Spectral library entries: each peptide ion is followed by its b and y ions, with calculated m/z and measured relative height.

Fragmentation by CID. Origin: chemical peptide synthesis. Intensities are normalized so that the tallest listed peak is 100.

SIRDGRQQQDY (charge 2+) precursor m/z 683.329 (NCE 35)
297.108 / 1 <y2>
343.191 / 1 <b6^2>
357.224 / 3 <b3>
407.220 / 2 <b7^2>
471.249 / 3 <b8^2>
472.251 / 15 <b4>
535.279 / 5 <b9^2>
583.271 / 2 <y9^2>
592.792 / 100 <b10^2>
639.813 / 2 <y10^2>
894.406 / 18 <y7>
1009.433 / 4 <y8>

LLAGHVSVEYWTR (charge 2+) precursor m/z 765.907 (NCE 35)
227.175 / 4 <b2>
276.167 / 8 <y2>
296.184 / 2 <b6^2>
298.213 / 4 <b3>
339.700 / 2 <b7^2>
427.214 / 2 <y6^2>
453.756 / 4 <b9^2>
462.246 / 15 <y3>
470.730 / 2 <y7^2>
492.293 / 15 <b5>
520.264 / 4 <y8^2>
535.287 / 4 <b10^2>
588.793 / 35 <y9^2>
591.361 / 33 <b6>
617.304 / 29 <y10^2>
625.309 / 17 <y4>
628.327 / 87 <b11^2>
652.823 / 46 <y11^2>
678.393 / 10 <b7>
709.365 / 100 <y12^2>
754.352 / 17 <y5>
777.462 / 6 <b8>
853.420 / 17 <y6>
906.504 / 12 <b9>
940.452 / 75 <y7>
1039.521 / 37 <y8>
1069.568 / 8 <b10>
1176.580 / 6 <y9>
1233.601 / 4 <y10>
1255.647 / 13 <b11>
1304.638 / 8 <y11>
1356.695 / 12 <b12>

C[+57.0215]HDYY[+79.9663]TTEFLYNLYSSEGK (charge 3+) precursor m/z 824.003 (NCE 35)
298.097 / 2 <b2>
333.177 / 7 <y3>
335.656 / 1 <y6^2>
392.198 / 2 <y7^2>
410.112 / 2 <b5^2>
413.124 / 2 <b3>
420.209 / 17 <y4>
507.241 / 40 <y5>
511.160 / 3 <b7^2>
530.751 / 3 <y9^2>
576.187 / 13 <b4>
587.293 / 5 <y10^2>
649.215 / 48 <b9^2>
660.827 / 7 <y11^2>
670.304 / 50 <y6>
705.757 / 54 <b10^2>
725.348 / 3 <y12^2>
775.872 / 25 <y13^2>
783.388 / 42 <y7>
787.289 / 47 <b11^2>
844.310 / 15 <b12^2>
897.431 / 36 <y8>
900.852 / 88 <b13^2>
920.264 / 8 <b6>
947.911 / 3 <y15^2>
982.384 / 48 <b14^2>
1021.312 / 11 <b7>
1025.900 / 100 <b15^2>
1029.443 / 5 <y16^2>
1060.495 / 62 <y9>
1069.416 / 7 <b16^2>
1086.956 / 4 <y17^2>
1133.937 / 19 <b17^2>
1150.355 / 25 <b8>
1155.486 / 4 <y18^2>
1162.448 / 19 <b18^2>
1173.579 / 8 <y10>
1297.423 / 10 <b9>
1320.647 / 7 <y11>
1410.507 / 5 <b10>